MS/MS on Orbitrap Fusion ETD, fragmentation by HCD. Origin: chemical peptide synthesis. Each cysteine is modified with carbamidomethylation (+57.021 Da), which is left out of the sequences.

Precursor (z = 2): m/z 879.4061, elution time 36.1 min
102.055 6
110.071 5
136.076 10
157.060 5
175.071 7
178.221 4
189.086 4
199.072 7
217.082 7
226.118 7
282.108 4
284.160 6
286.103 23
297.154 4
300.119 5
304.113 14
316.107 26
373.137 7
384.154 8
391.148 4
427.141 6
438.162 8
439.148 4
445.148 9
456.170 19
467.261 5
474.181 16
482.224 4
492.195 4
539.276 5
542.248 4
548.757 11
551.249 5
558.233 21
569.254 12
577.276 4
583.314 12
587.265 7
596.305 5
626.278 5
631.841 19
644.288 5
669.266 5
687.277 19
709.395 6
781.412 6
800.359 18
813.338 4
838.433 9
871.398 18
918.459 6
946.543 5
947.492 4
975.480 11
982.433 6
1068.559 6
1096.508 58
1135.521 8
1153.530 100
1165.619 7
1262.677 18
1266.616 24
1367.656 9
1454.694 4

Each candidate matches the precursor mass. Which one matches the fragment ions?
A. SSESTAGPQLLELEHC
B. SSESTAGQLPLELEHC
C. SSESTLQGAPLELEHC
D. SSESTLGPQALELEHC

Best fit: D
Tally of matched b and y ions: 12 for A, 12 for B, 14 for C and 16 for D.

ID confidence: 99%
Annotated peaks: imm(E) 102.055; imm(H) 110.071; b2-H2O 157.060; b2 175.071; int(ST) 189.086; int(SE-H2O) 199.072; int(SE) 217.082; int(PQ) 226.118; b3-H2O 286.103; int(PQA) 297.154; b3 304.113; y2 316.107; b4-H2O 373.137; b4 391.148; y3-H2O 427.141; y3 445.148; b5-H2O 474.181; b5 492.195; int(PQALE) 539.276; y9^2+ 548.757; y4 558.233; b6-H2O 587.265; b7-H2O 644.288; y5-H2O 669.266; y5 687.277; y6 800.359; y7 871.398; y8-NH3 982.433; y9 1096.508; y10-H2O 1135.521; y10 1153.530; y11 1266.616; y12 1367.656; y13 1454.694